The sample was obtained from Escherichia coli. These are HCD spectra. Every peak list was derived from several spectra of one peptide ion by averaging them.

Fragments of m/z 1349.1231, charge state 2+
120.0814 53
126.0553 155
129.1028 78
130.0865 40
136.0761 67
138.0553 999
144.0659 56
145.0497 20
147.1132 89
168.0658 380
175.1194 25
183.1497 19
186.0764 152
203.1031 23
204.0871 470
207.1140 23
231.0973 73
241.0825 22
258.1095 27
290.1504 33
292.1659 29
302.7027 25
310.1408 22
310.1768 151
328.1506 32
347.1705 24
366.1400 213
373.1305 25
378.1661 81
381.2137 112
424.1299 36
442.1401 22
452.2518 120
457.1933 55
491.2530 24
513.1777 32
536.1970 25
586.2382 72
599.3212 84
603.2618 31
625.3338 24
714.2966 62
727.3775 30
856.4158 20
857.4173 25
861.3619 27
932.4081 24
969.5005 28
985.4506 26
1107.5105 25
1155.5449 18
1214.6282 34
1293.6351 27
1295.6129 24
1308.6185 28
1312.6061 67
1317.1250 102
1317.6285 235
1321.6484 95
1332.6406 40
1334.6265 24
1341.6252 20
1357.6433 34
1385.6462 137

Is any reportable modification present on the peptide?
Yes. Modification(s): oxidation on M6.

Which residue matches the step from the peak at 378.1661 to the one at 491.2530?
The peaks are 113.0869 apart, matching leucine or isoleucine (L/I) with residue mass 113.0841.

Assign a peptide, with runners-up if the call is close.
TEFLFM[+15.9949]DRDTLPTEEEQFAAYK (prob. 0.99)

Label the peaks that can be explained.
147.1132	y1 +K
310.1768	y2 +Y
381.2137	y3 +A
452.2518	y4 +A
599.3212	y5 +F
727.3775	y6 +Q
856.4158	y7 +E
1312.6061	y11
231.0973	b2 +TE
378.1661	b3 +F
491.2530	b4 +L
1385.6462	b11
129.1028	y1-H2O
130.0865	y1-NH3
292.1659	y2-H2O
1107.5105	b9-CH4SO
1321.6484	b11-CH4SO
203.1031	a2
1357.6433	a11
1317.1250	prec-CH4SO 2+
290.1504	internal FAA
310.1408	internal PTE-H2O
328.1506	internal PTE
347.1705	internal QFA
457.1933	internal PTEE
586.2382	internal PTEEE
714.2966	internal PTEEEQ
120.0814	imm F
136.0761	imm Y
1317.6285	prec-CH4SO 2+ isotope

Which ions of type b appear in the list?
b2, b3, b4 and b11.